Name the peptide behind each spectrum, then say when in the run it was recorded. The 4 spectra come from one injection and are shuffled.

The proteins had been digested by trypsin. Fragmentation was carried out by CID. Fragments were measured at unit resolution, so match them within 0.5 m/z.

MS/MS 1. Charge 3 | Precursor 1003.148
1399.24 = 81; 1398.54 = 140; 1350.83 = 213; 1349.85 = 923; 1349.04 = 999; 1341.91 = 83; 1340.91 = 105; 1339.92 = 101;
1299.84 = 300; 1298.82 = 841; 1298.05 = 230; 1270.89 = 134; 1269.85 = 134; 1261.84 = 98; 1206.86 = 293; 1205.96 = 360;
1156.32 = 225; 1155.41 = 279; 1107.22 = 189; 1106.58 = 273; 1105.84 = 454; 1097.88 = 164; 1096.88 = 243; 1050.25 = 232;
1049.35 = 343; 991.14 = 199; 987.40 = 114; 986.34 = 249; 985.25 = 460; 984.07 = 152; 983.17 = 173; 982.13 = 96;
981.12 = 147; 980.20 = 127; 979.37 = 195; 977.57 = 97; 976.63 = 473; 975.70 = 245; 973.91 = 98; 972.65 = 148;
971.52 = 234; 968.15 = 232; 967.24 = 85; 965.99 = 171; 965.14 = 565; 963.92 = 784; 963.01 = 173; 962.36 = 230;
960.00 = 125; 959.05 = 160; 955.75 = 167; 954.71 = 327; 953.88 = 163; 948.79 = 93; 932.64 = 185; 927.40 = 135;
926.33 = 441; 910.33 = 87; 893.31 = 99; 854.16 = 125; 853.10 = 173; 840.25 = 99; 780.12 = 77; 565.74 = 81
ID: NPVTGQTVLFVGDLSYADNYPNHDNTR
Reliability: almost certain, 99%
Fragment annotation:
1399.24 = 81 (none); 1398.54 = 140 (y25(2+)); 1350.83 = 213 (none); 1349.85 = 923 (none); 1349.04 = 999 (y24(2+)); 1341.91 = 83 (none); 1340.91 = 105 (none); 1339.92 = 101 (none);
1299.84 = 300 (none); 1298.82 = 841 (y23(2+)); 1298.05 = 230 (none); 1270.89 = 134 (none); 1269.85 = 134 (none); 1261.84 = 98 (none); 1206.86 = 293 (none); 1205.96 = 360 (y21(2+));
1156.32 = 225 (none); 1155.41 = 279 (y20(2+)); 1107.22 = 189 (none); 1106.58 = 273 (none); 1105.84 = 454 (y19(2+)); 1097.88 = 164 (none); 1096.88 = 243 (none); 1050.25 = 232 (none);
1049.35 = 343 (y18(2+)); 991.14 = 199 (none); 987.40 = 114 (none); 986.34 = 249 (none); 985.25 = 460 (none); 984.07 = 152 (none); 983.17 = 173 (none); 982.13 = 96 (none);
981.12 = 147 (none); 980.20 = 127 (none); 979.37 = 195 (none); 977.57 = 97 (none); 976.63 = 473 (none); 975.70 = 245 (none); 973.91 = 98 (none); 972.65 = 148 (none);
971.52 = 234 (none); 968.15 = 232 (none); 967.24 = 85 (none); 965.99 = 171 (none); 965.14 = 565 (none); 963.92 = 784 (none); 963.01 = 173 (none); 962.36 = 230 (none);
960.00 = 125 (none); 959.05 = 160 (none); 955.75 = 167 (none); 954.71 = 327 (none); 953.88 = 163 (none); 948.79 = 93 (none); 932.64 = 185 (none); 927.40 = 135 (none);
926.33 = 441 (y16(2+)); 910.33 = 87 (b9); 893.31 = 99 (none); 854.16 = 125 (none); 853.10 = 173 (none); 840.25 = 99 (y14(2+)); 780.12 = 77 (b8-17); 565.74 = 81 (none)
RT: 65.2 min

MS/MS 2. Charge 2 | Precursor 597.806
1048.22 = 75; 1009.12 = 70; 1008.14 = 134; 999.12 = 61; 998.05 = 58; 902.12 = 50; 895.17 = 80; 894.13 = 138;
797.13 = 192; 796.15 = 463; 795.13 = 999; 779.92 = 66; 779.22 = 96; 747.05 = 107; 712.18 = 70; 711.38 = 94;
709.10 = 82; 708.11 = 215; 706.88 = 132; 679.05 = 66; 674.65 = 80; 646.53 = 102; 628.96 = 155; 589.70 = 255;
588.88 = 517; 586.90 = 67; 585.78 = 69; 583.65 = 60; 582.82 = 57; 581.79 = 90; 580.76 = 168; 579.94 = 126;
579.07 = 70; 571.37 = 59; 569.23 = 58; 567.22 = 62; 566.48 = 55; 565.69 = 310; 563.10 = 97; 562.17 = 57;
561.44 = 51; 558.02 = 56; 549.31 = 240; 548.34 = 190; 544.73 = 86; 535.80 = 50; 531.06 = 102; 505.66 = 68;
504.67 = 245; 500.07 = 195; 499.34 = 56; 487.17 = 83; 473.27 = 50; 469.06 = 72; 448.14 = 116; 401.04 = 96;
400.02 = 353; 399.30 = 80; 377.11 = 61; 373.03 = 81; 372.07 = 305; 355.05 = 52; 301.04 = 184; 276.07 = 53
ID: VSNVSLM(ox)ATEK
Reliability: almost certain, 99%
Fragment annotation:
1048.22 = 75 (b10); 1009.12 = 70 (y9 iso1); 1008.14 = 134 (y9); 999.12 = 61 (none); 998.05 = 58 (none); 902.12 = 50 (b9-17); 895.17 = 80 (y8 iso1); 894.13 = 138 (y8);
797.13 = 192 (none); 796.15 = 463 (y7 iso1); 795.13 = 999 (y7); 779.92 = 66 (none); 779.22 = 96 (none); 747.05 = 107 (b7); 712.18 = 70 (none); 711.38 = 94 (none);
709.10 = 82 (y6 iso1); 708.11 = 215 (y6); 706.88 = 132 (none); 679.05 = 66 (none); 674.65 = 80 (none); 646.53 = 102 (none); 628.96 = 155 (none); 589.70 = 255 (none);
588.88 = 517 (p-18(2+)); 586.90 = 67 (none); 585.78 = 69 (none); 583.65 = 60 (none); 582.82 = 57 (none); 581.79 = 90 (none); 580.76 = 168 (none); 579.94 = 126 (none);
579.07 = 70 (none); 571.37 = 59 (none); 569.23 = 58 (none); 567.22 = 62 (none); 566.48 = 55 (none); 565.69 = 310 (none); 563.10 = 97 (none); 562.17 = 57 (none);
561.44 = 51 (none); 558.02 = 56 (none); 549.31 = 240 (none); 548.34 = 190 (y10(2+)); 544.73 = 86 (none); 535.80 = 50 (none); 531.06 = 102 (none); 505.66 = 68 (none);
504.67 = 245 (y9(2+)); 500.07 = 195 (none); 499.34 = 56 (none); 487.17 = 83 (b5); 473.27 = 50 (none); 469.06 = 72 (b5-18); 448.14 = 116 (y4); 401.04 = 96 (b4 iso1);
400.02 = 353 (b4); 399.30 = 80 (none); 377.11 = 61 (y3); 373.03 = 81 (none); 372.07 = 305 (a4); 355.05 = 52 (none); 301.04 = 184 (b3); 276.07 = 53 (y2)
RT: 26.2 min

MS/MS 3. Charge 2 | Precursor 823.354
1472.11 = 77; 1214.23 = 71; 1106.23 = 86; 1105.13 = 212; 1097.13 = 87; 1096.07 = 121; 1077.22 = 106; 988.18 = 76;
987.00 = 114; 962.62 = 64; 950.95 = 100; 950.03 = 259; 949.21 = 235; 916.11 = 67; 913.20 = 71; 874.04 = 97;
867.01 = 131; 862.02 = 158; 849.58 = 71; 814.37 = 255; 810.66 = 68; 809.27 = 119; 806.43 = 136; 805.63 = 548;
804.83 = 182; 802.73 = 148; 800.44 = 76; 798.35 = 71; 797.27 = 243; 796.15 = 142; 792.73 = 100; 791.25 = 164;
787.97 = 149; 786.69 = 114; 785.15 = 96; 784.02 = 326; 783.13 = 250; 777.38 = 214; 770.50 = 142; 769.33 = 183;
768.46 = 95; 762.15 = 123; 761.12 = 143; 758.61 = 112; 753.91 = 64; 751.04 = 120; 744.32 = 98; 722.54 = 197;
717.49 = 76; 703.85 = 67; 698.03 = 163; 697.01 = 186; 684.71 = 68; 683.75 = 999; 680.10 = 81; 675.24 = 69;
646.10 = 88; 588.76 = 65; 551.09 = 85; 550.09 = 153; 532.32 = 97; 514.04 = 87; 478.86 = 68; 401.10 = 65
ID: (ac)-SSFDAFSTDGGDELR
Reliability: almost certain, 99%
Fragment annotation:
1472.11 = 77 (none); 1214.23 = 71 (none); 1106.23 = 86 (none); 1105.13 = 212 (none); 1097.13 = 87 (none); 1096.07 = 121 (b11-18 or y10); 1077.22 = 106 (none); 988.18 = 76 (none);
987.00 = 114 (none); 962.62 = 64 (none); 950.95 = 100 (none); 950.03 = 259 (none); 949.21 = 235 (y9); 916.11 = 67 (none); 913.20 = 71 (none); 874.04 = 97 (none);
867.01 = 131 (b8-18); 862.02 = 158 (y8); 849.58 = 71 (none); 814.37 = 255 (p-18(2+)); 810.66 = 68 (none); 809.27 = 119 (none); 806.43 = 136 (none); 805.63 = 548 (none);
804.83 = 182 (none); 802.73 = 148 (none); 800.44 = 76 (none); 798.35 = 71 (none); 797.27 = 243 (none); 796.15 = 142 (none); 792.73 = 100 (none); 791.25 = 164 (none);
787.97 = 149 (none); 786.69 = 114 (none); 785.15 = 96 (b7 iso1); 784.02 = 326 (b7); 783.13 = 250 (none); 777.38 = 214 (none); 770.50 = 142 (none); 769.33 = 183 (none);
768.46 = 95 (none); 762.15 = 123 (none); 761.12 = 143 (y7); 758.61 = 112 (y14(2+)); 753.91 = 64 (none); 751.04 = 120 (none); 744.32 = 98 (none); 722.54 = 197 (none);
717.49 = 76 (none); 703.85 = 67 (none); 698.03 = 163 (none); 697.01 = 186 (b6); 684.71 = 68 (none); 683.75 = 999 (none); 680.10 = 81 (none); 675.24 = 69 (none);
646.10 = 88 (y6); 588.76 = 65 (none); 551.09 = 85 (none); 550.09 = 153 (b5); 532.32 = 97 (none); 514.04 = 87 (y4-18); 478.86 = 68 (b4); 401.10 = 65 (none)
RT: 65.9 min

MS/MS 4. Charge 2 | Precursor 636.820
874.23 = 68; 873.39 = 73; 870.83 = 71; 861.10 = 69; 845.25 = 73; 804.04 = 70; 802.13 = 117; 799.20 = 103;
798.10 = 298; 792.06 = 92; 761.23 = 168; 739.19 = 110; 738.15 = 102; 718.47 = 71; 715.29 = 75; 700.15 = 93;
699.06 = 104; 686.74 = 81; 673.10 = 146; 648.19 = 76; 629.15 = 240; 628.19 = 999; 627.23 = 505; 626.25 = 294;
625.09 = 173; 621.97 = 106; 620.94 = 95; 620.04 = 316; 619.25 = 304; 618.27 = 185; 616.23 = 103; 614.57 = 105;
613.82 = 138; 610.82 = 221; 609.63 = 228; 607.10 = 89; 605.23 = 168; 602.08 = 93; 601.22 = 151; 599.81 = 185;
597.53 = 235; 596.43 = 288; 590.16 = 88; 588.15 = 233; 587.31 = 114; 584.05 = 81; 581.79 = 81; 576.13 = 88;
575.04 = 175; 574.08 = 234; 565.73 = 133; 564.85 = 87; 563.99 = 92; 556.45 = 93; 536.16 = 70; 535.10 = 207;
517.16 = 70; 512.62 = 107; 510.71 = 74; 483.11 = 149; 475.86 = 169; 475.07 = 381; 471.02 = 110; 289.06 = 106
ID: AAADAAEVVWNR
Reliability: almost certain, 99%
Fragment annotation:
874.23 = 68 (none); 873.39 = 73 (y7); 870.83 = 71 (none); 861.10 = 69 (none); 845.25 = 73 (none); 804.04 = 70 (none); 802.13 = 117 (y6); 799.20 = 103 (b9 iso1);
798.10 = 298 (b9); 792.06 = 92 (none); 761.23 = 168 (none); 739.19 = 110 (none); 738.15 = 102 (none); 718.47 = 71 (none); 715.29 = 75 (none); 700.15 = 93 (none);
699.06 = 104 (b8); 686.74 = 81 (none); 673.10 = 146 (y5); 648.19 = 76 (none); 629.15 = 240 (none); 628.19 = 999 (none); 627.23 = 505 (none); 626.25 = 294 (none);
625.09 = 173 (none); 621.97 = 106 (none); 620.94 = 95 (none); 620.04 = 316 (none); 619.25 = 304 (none); 618.27 = 185 (none); 616.23 = 103 (none); 614.57 = 105 (none);
613.82 = 138 (none); 610.82 = 221 (none); 609.63 = 228 (none); 607.10 = 89 (none); 605.23 = 168 (none); 602.08 = 93 (none); 601.22 = 151 (y11(2+)); 599.81 = 185 (none);
597.53 = 235 (none); 596.43 = 288 (none); 590.16 = 88 (none); 588.15 = 233 (none); 587.31 = 114 (none); 584.05 = 81 (none); 581.79 = 81 (none); 576.13 = 88 (none);
575.04 = 175 (none); 574.08 = 234 (y4); 565.73 = 133 (y10(2+)); 564.85 = 87 (none); 563.99 = 92 (none); 556.45 = 93 (none); 536.16 = 70 (none); 535.10 = 207 (none);
517.16 = 70 (none); 512.62 = 107 (none); 510.71 = 74 (none); 483.11 = 149 (none); 475.86 = 169 (none); 475.07 = 381 (y3); 471.02 = 110 (b6); 289.06 = 106 (y2)
RT: 43.0 min